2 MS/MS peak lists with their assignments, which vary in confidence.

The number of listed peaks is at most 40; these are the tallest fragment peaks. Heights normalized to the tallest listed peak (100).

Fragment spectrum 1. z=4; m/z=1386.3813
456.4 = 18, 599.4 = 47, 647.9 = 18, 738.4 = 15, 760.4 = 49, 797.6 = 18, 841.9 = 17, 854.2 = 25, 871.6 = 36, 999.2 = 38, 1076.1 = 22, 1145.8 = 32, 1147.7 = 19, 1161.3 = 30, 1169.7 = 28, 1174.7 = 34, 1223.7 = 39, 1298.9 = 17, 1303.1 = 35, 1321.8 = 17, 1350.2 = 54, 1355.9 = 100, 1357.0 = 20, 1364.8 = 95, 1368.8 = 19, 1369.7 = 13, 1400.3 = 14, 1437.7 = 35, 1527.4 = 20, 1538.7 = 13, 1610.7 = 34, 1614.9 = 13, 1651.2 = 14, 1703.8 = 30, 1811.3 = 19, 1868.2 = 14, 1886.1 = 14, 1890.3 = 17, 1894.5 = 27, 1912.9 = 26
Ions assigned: no ion series assigned
ID: no reliable match
Neutral mass: 5541.496 Da

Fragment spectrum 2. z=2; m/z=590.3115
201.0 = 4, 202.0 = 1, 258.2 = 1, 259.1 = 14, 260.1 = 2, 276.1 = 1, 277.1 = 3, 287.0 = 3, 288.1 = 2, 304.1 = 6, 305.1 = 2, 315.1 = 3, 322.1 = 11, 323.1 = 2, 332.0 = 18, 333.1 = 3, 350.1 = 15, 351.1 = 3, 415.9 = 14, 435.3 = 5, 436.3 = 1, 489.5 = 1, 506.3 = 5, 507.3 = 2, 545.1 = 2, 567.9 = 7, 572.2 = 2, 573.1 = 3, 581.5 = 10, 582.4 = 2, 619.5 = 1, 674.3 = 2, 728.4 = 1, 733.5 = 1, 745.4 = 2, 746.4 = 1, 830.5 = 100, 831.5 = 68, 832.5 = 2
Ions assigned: 322.1 (b(3) +SSF); 435.3 (b(4) +L); 506.3 (b(5) +A); 287.0 (y(2)-NH3); 581.5 (precursor-H2O++); 436.3 (b(4) M+1); 507.3 (b(5) M+1)
ID: SSFLANKQER 0.50 / RHGRTHTGEK via the M+1 peak 0.15
Different peptides fit this precursor.
Neutral mass: 1178.608 Da

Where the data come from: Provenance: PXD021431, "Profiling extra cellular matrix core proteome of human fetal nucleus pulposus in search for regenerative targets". The specimen is from Homo sapiens. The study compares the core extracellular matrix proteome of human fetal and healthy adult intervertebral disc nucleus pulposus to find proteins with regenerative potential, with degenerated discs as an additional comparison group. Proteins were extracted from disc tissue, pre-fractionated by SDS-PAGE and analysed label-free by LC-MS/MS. Sample details: material: nucleus pulposus tissue; extract: total protein (RIPA and 2% SDS), SDS-PAGE pre-fractionated. Enzymatic digestion was performed using trypsin. Measured on LTQ Orbitrap Velos (CID). Fragments were measured at unit resolution, so match them within 0.5 m/z.